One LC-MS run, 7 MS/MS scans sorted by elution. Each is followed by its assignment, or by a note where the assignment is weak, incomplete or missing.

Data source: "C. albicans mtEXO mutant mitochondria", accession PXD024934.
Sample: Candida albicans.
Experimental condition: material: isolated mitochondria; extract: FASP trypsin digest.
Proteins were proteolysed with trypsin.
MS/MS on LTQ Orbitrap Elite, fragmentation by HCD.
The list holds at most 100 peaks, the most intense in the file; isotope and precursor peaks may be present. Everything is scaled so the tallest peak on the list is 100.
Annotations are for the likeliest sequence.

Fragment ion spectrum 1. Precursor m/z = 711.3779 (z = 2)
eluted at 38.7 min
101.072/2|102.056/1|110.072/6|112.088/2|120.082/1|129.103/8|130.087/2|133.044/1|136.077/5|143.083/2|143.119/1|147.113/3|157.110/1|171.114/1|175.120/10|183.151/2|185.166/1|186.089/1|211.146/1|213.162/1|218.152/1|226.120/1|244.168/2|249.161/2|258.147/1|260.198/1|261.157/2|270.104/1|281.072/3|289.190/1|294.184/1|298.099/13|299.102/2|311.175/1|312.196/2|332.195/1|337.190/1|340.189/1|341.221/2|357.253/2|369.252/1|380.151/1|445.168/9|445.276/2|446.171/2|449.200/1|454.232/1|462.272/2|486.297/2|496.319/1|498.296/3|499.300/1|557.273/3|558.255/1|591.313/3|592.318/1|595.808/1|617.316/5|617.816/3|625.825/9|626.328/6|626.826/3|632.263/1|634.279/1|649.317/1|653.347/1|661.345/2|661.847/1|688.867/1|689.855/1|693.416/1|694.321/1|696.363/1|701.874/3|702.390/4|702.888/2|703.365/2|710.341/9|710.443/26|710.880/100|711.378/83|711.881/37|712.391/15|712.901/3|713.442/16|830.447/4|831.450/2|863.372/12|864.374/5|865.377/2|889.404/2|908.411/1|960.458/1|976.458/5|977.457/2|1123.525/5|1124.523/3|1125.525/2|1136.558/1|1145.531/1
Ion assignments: 102.056 immonium E; 112.088 immonium R-NH3; 120.082 immonium F; 129.103 y1-H2O+; 130.087 y1-NH3+; 147.113 y1+; 261.157 y2+; 332.195 y3+; 445.276 y4+; 701.874 p-H2O++; 710.880 p++; 711.378 p++ isotope; 711.881 p++ 2nd isotope; 863.372 b7+; 864.374 b7+ isotope; 865.377 b7+ 2nd isotope; 976.458 b8+; 977.457 b8+ isotope
Best match: RFDELDSLIANK with an M+1 precursor
Match probability: 0.40

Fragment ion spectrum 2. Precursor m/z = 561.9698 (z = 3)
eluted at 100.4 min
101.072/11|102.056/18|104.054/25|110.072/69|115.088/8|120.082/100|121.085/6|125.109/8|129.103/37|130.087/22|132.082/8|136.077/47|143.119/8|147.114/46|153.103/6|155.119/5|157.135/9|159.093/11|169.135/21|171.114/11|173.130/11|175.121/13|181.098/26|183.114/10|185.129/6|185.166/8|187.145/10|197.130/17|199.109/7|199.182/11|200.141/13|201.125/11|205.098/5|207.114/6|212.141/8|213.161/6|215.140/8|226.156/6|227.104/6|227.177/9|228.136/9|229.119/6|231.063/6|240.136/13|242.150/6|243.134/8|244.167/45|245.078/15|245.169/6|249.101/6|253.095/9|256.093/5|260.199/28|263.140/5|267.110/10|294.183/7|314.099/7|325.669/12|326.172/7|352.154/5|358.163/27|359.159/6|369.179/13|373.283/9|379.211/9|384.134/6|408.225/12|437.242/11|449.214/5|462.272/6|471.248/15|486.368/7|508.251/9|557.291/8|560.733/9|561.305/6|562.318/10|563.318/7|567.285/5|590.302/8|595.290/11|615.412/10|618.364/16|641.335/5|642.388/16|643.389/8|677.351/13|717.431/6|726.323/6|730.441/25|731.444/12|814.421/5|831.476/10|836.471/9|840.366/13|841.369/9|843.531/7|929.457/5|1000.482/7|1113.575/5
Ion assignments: 101.072 immonium Q; 102.056 immonium E; 104.054 immonium M; 110.072 immonium H; 129.103 y1-H2O+; 130.087 y1-NH3+; 147.114 y1+; 187.145 y3++; 242.150 b2+; 260.199 y2+; 358.163 internal IDE; 373.283 y3+; 379.211 b3+; 471.248 internal IDEL; 486.368 y4+; 508.251 b4+; 595.290 b5+; 615.412 y5+; 726.323 b6+; 730.441 y6+; 731.444 y6+ isotope; 840.366 b7+; 841.369 b7+ isotope; 843.531 y7+
Best match: LQHESMNIDELLIK with an M+1 precursor
Match probability: 0.99
Monoisotopic mass: 1681.8709 Da | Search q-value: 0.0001

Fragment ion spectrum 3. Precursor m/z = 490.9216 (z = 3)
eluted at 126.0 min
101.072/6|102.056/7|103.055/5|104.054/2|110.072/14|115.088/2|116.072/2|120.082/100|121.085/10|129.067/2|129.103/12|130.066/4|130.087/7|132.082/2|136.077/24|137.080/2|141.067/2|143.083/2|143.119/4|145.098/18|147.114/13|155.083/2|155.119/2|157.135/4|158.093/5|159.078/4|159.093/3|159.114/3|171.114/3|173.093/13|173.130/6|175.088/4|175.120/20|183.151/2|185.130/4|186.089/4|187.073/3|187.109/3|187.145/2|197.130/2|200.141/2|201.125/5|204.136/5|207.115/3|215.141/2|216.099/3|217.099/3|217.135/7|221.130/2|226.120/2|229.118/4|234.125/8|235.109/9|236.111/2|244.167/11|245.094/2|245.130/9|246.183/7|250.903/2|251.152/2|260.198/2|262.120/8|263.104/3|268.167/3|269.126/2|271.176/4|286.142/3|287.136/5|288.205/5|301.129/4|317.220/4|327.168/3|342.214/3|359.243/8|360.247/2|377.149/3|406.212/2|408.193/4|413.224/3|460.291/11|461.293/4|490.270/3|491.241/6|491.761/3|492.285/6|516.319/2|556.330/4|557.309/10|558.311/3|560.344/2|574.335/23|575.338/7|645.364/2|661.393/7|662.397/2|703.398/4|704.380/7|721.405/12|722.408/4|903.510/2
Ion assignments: 120.082 immonium F; 121.085 immonium F isotope; 145.098 a2+; 155.083 b2-H2O+; 157.135 internal AL-CO; 158.093 y1-NH3+; 173.093 b2+; 173.130 internal SL-CO; 175.120 y1+; 185.130 internal AL; 186.089 internal AN; 201.125 internal SL; 216.099 internal NT; 234.125 internal NF-CO; 235.109 internal FD-CO; 236.111 internal FD-CO isotope; 262.120 internal NF; 263.104 internal FD; 269.126 b3-H2O+; 271.176 y2-NH3+; 287.136 b3+; 288.205 y2+; 342.214 y3-NH3+; 359.243 y3+; 360.247 y3+ isotope; 377.149 internal NFD; 460.291 y4+; 461.293 y4+ isotope; 557.309 y5-NH3+; 558.311 y5-NH3+ isotope; 574.335 y5+; 575.338 y5+ isotope; 703.398 y6-H2O+; 704.380 y6-NH3+; 721.405 y6+; 722.408 y6+ isotope; 903.510 y8-H2O+
Best match: TANFDSLFNTALR with an M+1 precursor
Match probability: 0.99
Monoisotopic mass: 1468.7310 Da | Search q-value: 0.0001

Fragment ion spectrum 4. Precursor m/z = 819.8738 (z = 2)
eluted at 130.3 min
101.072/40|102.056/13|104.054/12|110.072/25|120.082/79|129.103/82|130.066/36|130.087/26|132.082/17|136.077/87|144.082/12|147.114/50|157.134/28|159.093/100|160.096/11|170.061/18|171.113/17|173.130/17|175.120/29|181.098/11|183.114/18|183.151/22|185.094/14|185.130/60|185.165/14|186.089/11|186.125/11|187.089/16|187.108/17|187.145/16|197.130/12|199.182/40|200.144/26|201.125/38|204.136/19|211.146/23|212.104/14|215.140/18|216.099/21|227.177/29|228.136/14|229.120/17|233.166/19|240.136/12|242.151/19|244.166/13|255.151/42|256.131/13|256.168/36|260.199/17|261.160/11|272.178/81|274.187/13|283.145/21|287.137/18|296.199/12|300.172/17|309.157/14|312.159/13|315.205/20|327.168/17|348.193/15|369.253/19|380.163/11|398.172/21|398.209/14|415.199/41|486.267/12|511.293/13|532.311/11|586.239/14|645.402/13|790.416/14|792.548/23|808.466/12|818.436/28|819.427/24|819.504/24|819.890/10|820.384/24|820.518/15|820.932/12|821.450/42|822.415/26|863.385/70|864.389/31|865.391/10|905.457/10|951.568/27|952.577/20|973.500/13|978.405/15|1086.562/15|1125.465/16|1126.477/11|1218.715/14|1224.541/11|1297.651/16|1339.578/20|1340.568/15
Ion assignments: 102.056 immonium E; 104.054 immonium M; 120.082 immonium F; 129.103 y1-H2O+; 130.087 y1-NH3+; 147.114 y1+; 159.093 immonium W; 160.096 immonium W isotope; 272.178 a2+; 300.172 b2+; 415.199 b3+; 586.239 internal PTEEE; 863.385 y7+; 864.389 y7+ isotope; 865.391 y7+ 2nd isotope; 978.405 y8+; 1224.541 y10+; 1339.578 y11+
Best match: WLDVFDPTEEEMK
Match probability: 0.99
Monoisotopic mass: 1637.7283 Da | Precursor error: +2.9 ppm | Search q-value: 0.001

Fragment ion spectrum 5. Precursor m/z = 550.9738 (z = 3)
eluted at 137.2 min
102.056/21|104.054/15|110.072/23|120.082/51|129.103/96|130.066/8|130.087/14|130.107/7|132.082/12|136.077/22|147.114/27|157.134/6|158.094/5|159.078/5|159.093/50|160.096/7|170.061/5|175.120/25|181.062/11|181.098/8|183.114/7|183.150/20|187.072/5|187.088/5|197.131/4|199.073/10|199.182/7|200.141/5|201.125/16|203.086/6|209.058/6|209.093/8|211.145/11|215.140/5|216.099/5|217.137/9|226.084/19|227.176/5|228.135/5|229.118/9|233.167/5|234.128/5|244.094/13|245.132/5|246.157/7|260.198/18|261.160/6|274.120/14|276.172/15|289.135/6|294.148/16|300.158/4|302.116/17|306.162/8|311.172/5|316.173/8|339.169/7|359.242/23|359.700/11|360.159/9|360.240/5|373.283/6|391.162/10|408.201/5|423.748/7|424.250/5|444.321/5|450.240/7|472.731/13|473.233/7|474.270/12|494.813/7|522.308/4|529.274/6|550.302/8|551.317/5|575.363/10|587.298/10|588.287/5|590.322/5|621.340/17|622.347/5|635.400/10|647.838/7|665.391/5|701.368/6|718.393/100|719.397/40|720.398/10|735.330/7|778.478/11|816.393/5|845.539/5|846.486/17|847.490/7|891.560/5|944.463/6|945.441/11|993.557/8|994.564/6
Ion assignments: 102.056 immonium E; 104.054 immonium M; 110.072 immonium H; 129.103 y1-H2O+; 130.087 y1-NH3+; 130.107 y1-H2O+ isotope; 147.114 y1+; 209.093 b2-NH3+; 260.198 y2+; 316.173 internal IMA; 359.700 b6++; 373.283 y3+; 444.321 y4+; 450.240 b4-H2O+; 472.731 b8-H2O++; 473.233 b8-H2O++ isotope; 529.274 b9-H2O++; 575.363 y5+; 587.298 b5-H2O+; 588.287 b5-NH3+; 647.838 y11-NH3++; 701.368 b6-NH3+; 718.393 b6+; 719.397 b6+ isotope; 720.398 b6+ 2nd isotope; 816.393 b7-NH3+; 945.441 b8-NH3+
Best match: QPLEHIDEIMAILK with an M+1 precursor
Match probability: 0.90
Monoisotopic mass: 1648.8858 Da | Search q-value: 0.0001

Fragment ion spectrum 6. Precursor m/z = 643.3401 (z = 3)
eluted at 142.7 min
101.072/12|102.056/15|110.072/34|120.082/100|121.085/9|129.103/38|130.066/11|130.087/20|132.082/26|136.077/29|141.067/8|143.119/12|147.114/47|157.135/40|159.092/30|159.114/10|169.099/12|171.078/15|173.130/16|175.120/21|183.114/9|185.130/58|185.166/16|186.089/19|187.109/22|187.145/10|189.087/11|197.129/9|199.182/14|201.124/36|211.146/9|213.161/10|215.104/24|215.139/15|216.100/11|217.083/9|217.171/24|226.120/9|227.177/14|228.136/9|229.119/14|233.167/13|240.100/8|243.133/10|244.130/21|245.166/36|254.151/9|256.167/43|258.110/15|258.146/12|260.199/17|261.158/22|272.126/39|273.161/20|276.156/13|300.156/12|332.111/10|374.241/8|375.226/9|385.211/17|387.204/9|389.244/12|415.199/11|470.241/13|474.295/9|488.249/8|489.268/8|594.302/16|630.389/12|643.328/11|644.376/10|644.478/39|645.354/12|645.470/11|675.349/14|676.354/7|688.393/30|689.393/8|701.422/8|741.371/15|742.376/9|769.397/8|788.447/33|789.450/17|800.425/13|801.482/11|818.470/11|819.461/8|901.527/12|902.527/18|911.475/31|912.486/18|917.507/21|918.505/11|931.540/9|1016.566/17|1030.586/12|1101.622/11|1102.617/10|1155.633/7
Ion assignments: 102.056 immonium E; 110.072 immonium H; 129.103 y1-H2O+; 130.087 y1-NH3+; 147.114 y1+; 187.109 a2+; 215.104 b2+; 260.199 y2+; 389.244 y3+; 741.371 b14++; 800.425 y15++; 818.470 y8+; 931.540 y9+; 1155.633 y11+
Best match: VDLSEDISHLATSIGEIK with an M+1 precursor
Match probability: 0.90
Monoisotopic mass: 1925.9946 Da | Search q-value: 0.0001

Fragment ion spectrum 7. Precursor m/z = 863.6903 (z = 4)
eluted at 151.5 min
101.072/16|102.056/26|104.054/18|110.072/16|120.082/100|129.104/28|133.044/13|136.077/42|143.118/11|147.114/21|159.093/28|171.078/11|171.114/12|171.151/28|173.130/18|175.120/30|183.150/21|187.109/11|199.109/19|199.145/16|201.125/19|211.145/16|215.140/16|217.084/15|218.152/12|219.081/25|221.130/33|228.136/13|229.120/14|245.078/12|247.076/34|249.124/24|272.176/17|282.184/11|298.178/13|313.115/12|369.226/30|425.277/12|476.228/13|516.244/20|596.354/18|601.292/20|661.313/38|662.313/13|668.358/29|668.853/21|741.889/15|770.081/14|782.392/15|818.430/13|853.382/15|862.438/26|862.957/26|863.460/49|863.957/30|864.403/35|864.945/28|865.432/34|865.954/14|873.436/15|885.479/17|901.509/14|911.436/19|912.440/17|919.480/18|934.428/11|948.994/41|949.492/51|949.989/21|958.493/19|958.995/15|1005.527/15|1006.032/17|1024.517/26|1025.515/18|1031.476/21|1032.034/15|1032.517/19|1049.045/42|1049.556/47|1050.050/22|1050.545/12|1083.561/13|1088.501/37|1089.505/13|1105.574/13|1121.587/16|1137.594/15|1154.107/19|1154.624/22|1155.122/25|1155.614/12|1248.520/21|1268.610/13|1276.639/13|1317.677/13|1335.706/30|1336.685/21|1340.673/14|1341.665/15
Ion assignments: 102.056 immonium E; 159.093 immonium W; 175.120 y1+; 272.176 y2+; 369.226 y3+; 601.292 b6+; 948.994 y17++; 949.492 y17++ isotope; 949.989 y17++ 2nd isotope; 1005.527 y18++; 1006.032 y18++ isotope; 1049.045 y19++; 1105.574 y20++; 1154.107 y21++; 1340.673 y11+; 1341.665 y11+ isotope
Best match: N(deam)GVSELWLDEPISIGDSALLEEKDDINKPPR with an M+1 precursor
Match probability: 0.90
Monoisotopic mass: 3449.7202 Da